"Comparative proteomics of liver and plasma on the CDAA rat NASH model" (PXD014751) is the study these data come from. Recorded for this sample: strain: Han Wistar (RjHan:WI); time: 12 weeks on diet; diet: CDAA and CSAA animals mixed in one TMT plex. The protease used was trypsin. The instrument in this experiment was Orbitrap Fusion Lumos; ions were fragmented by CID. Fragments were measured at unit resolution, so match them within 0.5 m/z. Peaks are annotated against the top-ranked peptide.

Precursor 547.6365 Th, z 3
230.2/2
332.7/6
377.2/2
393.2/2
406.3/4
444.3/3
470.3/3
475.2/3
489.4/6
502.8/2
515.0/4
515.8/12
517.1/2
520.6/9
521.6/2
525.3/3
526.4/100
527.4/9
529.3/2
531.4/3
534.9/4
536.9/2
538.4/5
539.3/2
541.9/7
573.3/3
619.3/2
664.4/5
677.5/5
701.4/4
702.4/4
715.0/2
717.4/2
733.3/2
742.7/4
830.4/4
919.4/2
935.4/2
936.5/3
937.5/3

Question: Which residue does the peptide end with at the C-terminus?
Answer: That is arginine (R).

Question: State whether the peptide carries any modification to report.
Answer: Yes, it has a TMT 6/10/11-plex tag on the N-terminus and oxidation on M5.

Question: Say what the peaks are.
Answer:
y4: 444.3
y5: 573.3
y6: 702.4
y7: 830.4
y8²⁺: 489.4
b4: 664.4
b4²⁺: 332.7
b5²⁺: 406.3
b6²⁺: 470.3
b7²⁺: 534.9
b10²⁺: 677.5

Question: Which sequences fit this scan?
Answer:
1. [TMT6plex]-LLAHM[Oxidation]QEEGVIR (0.99)

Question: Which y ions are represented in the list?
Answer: y4, y5, y6, y7 and y8.

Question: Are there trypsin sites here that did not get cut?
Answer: Missed sites: 0.